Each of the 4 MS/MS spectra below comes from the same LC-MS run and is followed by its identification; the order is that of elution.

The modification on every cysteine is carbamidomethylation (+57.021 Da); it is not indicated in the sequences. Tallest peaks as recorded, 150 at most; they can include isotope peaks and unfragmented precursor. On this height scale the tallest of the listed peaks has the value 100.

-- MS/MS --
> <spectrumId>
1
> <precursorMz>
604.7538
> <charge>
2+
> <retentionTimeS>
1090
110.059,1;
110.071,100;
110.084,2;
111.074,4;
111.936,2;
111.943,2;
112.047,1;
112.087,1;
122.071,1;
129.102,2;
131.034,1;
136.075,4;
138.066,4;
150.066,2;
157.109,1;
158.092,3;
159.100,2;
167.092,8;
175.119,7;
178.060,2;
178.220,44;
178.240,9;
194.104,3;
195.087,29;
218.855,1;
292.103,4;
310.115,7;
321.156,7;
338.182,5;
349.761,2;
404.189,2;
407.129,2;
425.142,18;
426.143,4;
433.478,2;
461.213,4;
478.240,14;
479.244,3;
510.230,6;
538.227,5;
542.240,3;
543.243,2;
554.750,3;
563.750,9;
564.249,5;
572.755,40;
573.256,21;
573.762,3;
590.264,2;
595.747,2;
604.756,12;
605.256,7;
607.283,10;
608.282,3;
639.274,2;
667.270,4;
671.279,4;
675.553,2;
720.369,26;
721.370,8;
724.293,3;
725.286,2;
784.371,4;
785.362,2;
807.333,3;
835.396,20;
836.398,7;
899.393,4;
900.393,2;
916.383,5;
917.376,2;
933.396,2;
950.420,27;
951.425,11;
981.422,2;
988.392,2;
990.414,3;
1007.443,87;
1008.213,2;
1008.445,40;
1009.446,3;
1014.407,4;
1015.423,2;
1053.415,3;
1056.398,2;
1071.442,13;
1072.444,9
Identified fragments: imm. H at 110.07 | imm. H 13C at 111.07 | imm. R-17 at 112.09 | imm. Y at 136.08 | y1-18 at 157.11 | y1-17 at 158.09 | a2 at 167.09 | y1 at 175.12 | b2 at 195.09 | b3-18 at 292.10 | b3 at 310.12 | y2-17 at 321.16 | y2 at 338.18 | b4-18 at 407.13 | b4 at 425.14 | b4 13C at 426.14 | y4-64 at 478.24 | y4-64 13C at 479.24 | a5 at 510.23 | b5 at 538.23 | y4 at 542.24 | y4 13C at 543.24 | precursor-64^2 at 572.76 | precursor-64^2 13C at 573.26 | precursor-64^2 13C2 at 573.76 | precursor-18^2 at 595.75 | precursor^2 at 604.76 | precursor^2 13C at 605.26 | y5-64 at 607.28 | y5-64 13C at 608.28 | a6 at 639.27 | b6 at 667.27 | y5 at 671.28 | y6-64 at 720.37 | y6-64 13C at 721.37 | b7 at 724.29 | y6 at 784.37 | b8-64 at 807.33 | y7-64 at 835.40 | y7-64 13C at 836.40 | y7 at 899.39 | y7 13C at 900.39 | y8-64 at 950.42 | y8-64 13C at 951.43 | y9-64 at 1007.44 | y9-64 13C at 1008.45 | y9-64 13C2 at 1009.45 | y9 at 1071.44 | y9 13C at 1072.44
Top hit: HGDDIEGM[Oxidation]YR [high]
Precursor mass error: +0.2 ppm | Explained intensity: 81% | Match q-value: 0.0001 | Order not shown by the fragments: none

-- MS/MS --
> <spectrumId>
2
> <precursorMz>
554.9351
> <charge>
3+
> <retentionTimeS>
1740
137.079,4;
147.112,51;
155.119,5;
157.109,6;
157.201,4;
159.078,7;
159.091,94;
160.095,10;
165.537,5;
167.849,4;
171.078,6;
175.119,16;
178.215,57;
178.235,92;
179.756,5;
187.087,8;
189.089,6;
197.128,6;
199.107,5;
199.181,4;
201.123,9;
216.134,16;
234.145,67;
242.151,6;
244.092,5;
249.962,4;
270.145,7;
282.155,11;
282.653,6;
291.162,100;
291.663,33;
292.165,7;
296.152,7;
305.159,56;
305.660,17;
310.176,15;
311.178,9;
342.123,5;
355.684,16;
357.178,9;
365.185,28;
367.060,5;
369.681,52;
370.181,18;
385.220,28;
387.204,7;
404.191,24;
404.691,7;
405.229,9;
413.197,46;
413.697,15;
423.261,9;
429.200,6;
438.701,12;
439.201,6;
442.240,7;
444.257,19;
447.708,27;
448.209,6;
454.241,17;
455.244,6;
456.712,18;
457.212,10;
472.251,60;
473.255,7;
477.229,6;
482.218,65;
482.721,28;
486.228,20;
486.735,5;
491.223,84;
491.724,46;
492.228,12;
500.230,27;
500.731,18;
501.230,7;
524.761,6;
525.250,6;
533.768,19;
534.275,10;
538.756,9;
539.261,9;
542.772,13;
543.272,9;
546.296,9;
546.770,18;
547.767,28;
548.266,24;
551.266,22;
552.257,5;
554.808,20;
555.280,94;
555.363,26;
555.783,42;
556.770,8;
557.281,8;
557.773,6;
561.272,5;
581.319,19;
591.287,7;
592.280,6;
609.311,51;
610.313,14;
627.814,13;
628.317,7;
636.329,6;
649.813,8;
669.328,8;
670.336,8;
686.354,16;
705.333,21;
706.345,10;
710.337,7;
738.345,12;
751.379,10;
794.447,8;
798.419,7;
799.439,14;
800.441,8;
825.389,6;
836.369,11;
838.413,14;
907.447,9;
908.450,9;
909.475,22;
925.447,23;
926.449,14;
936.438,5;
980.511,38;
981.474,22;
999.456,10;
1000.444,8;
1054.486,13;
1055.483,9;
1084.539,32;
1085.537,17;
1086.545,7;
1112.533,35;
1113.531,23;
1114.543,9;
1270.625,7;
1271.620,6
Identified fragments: y1 at 147.11 | imm. W at 159.09 | imm. W 13C at 160.10 | internal-SL at 201.12 | y2-18 at 216.13 | y2 at 234.15 | b5-18^2 at 296.15 | b5^2 at 305.16 | b5^2 13C at 305.66 | y3 at 365.19 | b6^2 at 369.68 | b6^2 13C at 370.18 | b3 at 385.22 | internal-SLW at 387.20 | b7-18^2 at 404.19 | b7-18^2 13C at 404.69 | b7^2 at 413.20 | b7^2 13C at 413.70 | a4 at 444.26 | b8-18^2 at 447.71 | b8-18^2 13C at 448.21 | b4-18 at 454.24 | b4-18 13C at 455.24 | b8^2 at 456.71 | b8^2 13C at 457.21 | b4 at 472.25 | b4 13C at 473.26 | b9-18^2 at 491.22 | b9-18^2 13C at 491.72 | b9-18^2 13C2 at 492.23 | b9^2 at 500.23 | b9^2 13C at 500.73 | b9^2 13C2 at 501.23 | b10-18^2 at 547.77 | b10-18^2 13C at 548.27 | y4 at 551.27 | b10^2 at 556.77 | a5 at 581.32 | b5-17 at 592.28 | b5 at 609.31 | b5 13C at 610.31 | b11^2 at 649.81 | y6 at 751.38 | b7 at 825.39 | y7 at 838.41 | y8 at 925.45 | y8 13C at 926.45 | b9 at 999.46 | y9 at 1054.49 | y9 13C at 1055.48 | a10 at 1084.54 | a10 13C at 1085.54 | a10 13C2 at 1086.55 | b10 at 1112.53 | b10 13C at 1113.53 | b10 13C2 at 1114.54
Top hit: RVESHESSSLWMSK [high]
Precursor mass error: +0.2 ppm | Explained intensity: 51% | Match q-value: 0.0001 | Order not shown by the fragments: R1-E3

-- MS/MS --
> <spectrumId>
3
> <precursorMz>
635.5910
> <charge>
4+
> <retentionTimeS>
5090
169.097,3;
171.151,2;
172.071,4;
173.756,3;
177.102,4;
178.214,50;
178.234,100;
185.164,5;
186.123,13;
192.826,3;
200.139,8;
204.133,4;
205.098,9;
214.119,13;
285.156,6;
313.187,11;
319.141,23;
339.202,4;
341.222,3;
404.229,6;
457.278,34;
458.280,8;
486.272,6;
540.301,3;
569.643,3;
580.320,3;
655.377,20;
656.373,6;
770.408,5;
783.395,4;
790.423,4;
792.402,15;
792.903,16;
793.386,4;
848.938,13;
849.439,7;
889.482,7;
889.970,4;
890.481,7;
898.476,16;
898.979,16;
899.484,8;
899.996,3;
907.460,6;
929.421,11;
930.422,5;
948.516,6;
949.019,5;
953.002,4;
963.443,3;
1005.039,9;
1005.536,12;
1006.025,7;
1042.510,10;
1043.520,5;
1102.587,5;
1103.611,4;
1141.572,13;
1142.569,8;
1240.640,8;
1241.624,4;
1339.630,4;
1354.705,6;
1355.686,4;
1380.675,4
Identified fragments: a2 at 177.10 | y2-18 at 186.12 | y2 at 204.13 | b2 at 205.10 | internal-GVG at 214.12 | internal-GNL at 285.16 | internal-VNV at 313.19 | b3 at 319.14 | y5 at 457.28 | y5 13C at 458.28 | y7 at 655.38 | y8 at 770.41 | y15-18^2 at 783.40 | y15^2 at 792.40 | y15^2 13C at 792.90 | y16^2 at 848.94 | y16^2 13C at 849.44 | y17-18^2 at 889.48 | y17-17^2 at 889.97 | y17^2 at 898.48 | y17^2 13C at 898.98 | y17^2 13C2 at 899.48 | y9 at 907.46 | y19^2 at 1005.04 | y19^2 13C at 1005.54 | y21-17^2 at 1102.59
Top hit: FGNLVNVVIPRPNPDHDPTPGVGK [fairly high]
Precursor mass error: +0.2 ppm | Explained intensity: 46% | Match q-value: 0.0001 | Order not shown by the fragments: F1-G2, L4-V5, N6-V7, P10-D15, P18-T19, P20-V22, G23-K24

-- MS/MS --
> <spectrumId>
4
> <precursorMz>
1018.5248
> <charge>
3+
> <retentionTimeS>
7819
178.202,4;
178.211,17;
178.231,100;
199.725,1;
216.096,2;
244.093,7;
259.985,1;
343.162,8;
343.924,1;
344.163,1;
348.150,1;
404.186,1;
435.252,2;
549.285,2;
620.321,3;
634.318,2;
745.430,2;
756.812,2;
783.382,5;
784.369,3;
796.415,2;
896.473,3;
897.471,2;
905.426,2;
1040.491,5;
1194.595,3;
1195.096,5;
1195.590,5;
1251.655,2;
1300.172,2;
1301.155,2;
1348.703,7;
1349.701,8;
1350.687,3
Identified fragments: a2 at 216.10 | b2 at 244.09 | b3 at 343.16 | b3 13C at 344.16 | y5 at 549.29 | y6 at 620.32 | b7-18 at 745.43 | y7 at 783.38 | y8 at 896.47 | y8 13C at 897.47 | y22^2 at 1194.60 | y22^2 13C at 1195.10 | y22^2 13C2 at 1195.59 | y11 at 1251.66 | b13 at 1348.70 | b13 13C at 1349.70
Top hit: NEVLPLPGVGKEDLEDPQNLLYAGVMSR [fairly high]
Precursor mass error: -0.4 ppm | Explained intensity: 29% | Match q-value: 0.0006 | Order not shown by the fragments: N1-E2, L4-L6, P7-D13, L14-P17, Q18-L20, G24-R28

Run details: Species of origin: Arabidopsis thaliana. Recorded for this sample: strain: Col-0; method: IP-MS, 140 min gradient, Orbitrap. The proteins were cleaved with trypsin. Fragmentation was done with HCD.